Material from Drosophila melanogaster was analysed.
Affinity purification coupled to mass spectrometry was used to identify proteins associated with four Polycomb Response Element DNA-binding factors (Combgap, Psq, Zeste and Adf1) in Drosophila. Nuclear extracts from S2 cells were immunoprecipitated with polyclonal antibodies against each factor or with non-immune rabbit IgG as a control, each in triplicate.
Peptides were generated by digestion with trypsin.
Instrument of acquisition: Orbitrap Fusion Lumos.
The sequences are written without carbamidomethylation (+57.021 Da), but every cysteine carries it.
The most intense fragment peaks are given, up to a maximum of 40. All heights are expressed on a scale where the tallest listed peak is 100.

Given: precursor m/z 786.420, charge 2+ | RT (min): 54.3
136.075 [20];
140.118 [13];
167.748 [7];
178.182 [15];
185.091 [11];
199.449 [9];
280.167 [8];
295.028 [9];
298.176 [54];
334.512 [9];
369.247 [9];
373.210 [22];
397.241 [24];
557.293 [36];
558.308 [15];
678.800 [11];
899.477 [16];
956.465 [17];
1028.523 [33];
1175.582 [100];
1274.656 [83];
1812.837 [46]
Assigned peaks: 1175.582 y10; 1274.656 y11; 298.176 b3; 557.293 y5; 1028.523 y9; 397.241 b4; 373.210 y3; 899.477 y8; 185.091 b2; 369.247 a4; 280.167 b3-H2O
Top hit: SPIVFELTQPSPEK
Confidence: 0.99
PTMs: none | Molecular formula: C72H114N16O23 | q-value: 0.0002 | Source protein: Transforming acidic coiled-coil protein, isoform K (tacc, A0A0B4JD97) | Residues: 694-707 | Taxon: Drosophila melanogaster | Measured neutral mass: 1570.825 Da | Residues whose order the peaks leave open: S1-P2, L7-Q9, P10-S11, P12-K14